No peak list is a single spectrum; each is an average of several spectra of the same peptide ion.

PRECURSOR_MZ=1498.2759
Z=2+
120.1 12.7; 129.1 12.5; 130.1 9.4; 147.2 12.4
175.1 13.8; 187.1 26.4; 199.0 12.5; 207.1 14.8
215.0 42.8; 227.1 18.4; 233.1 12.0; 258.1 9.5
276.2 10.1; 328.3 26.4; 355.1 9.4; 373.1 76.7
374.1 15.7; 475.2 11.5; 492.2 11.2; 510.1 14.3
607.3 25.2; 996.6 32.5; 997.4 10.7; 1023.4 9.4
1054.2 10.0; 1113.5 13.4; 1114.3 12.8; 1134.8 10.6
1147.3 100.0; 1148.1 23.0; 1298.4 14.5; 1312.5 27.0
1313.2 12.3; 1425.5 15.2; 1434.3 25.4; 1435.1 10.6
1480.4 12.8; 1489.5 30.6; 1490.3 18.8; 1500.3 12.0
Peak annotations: {"147.2": "y(1)", "276.2": "y(2)", "373.1": "y(3)", "510.1": "y(4)", "607.3": "y(5)", "1023.4": "y(9)", "996.6": "y(18)++", "1054.2": "y(19)++", "1147.3": "y(21)++", "215.0": "b(2)", "328.3": "b(3)", "475.2": "b(4)", "258.1": "y(2)-H2O", "355.1": "y(3)-H2O", "492.2": "y(4)-H2O", "187.1": "a(2)", "1489.5": "precursor-H2O++", "120.1": "imm. F", "374.1": "y(3) iso1"}
Peptide: TLLFLDGEDSSMLRPLAIELSSPHPEK - 90%
Monoisotopic mass: 2994.5372 Da
Bond coverage: 12 of 26

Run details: This sample is of Zea mays origin. Fragmentation | HCD. Expect fragment mass errors of up to 0.5 m/z.